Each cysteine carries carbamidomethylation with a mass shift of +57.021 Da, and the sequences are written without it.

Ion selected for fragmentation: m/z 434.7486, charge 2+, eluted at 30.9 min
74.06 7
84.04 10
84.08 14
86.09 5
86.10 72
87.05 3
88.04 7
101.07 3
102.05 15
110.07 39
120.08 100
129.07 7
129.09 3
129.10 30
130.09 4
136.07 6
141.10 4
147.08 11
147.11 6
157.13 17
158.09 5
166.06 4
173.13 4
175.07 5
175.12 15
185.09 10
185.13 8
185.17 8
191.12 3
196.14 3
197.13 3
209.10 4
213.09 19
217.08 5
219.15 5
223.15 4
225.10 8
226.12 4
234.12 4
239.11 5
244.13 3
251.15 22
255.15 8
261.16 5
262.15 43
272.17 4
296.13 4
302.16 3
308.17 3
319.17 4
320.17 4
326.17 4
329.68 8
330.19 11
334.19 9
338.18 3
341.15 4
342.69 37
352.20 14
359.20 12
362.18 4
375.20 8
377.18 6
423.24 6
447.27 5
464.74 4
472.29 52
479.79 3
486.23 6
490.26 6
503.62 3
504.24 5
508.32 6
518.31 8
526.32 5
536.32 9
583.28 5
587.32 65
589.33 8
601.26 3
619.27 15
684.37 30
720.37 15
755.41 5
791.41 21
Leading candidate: LAPDLSPR
How sure: near certain, 99%
Mods: none
Elemental formula: C38H65N11O12
Theoretical neutral mass: 867.4814 Da
Precursor mass error: +1.4 ppm
Matched intensity: 34%
Cleavages seen: 7 of 7
Organism: Toxoplasma gondii
Precursor neutral mass: 867.483 Da
Annotation: Imm-L/I = 86.10 | y5 = 587.32 | y4 = 472.29 | y6^2 = 342.69 | y6 = 684.37 | a2 = 157.13 | y1 = 175.12 | y3 = 359.20 | y2-17 = 255.15 | b2 = 185.13 | Imm-D = 88.04 | y1-17 = 158.09 | y7 = 755.41 | internal PDL = 326.17 | y2 = 272.17
Likely co-fragmented peptide: LHTLAFDENNK [z=3] - y1 = 147.11 | b2 = 251.15 | y2 = 261.16 | b3 = 352.20 | y3 = 375.20 | y4 = 504.24 | b5 = 536.32 | y5 = 619.27

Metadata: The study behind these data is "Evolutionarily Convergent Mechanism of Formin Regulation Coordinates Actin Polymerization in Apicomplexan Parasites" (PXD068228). Sample species: Toxoplasma gondii ME49. Sample details: strain: ME49; extract: in-gel tryptic digest. Protein digestion was performed with trypsin. Instrument = Orbitrap Eclipse.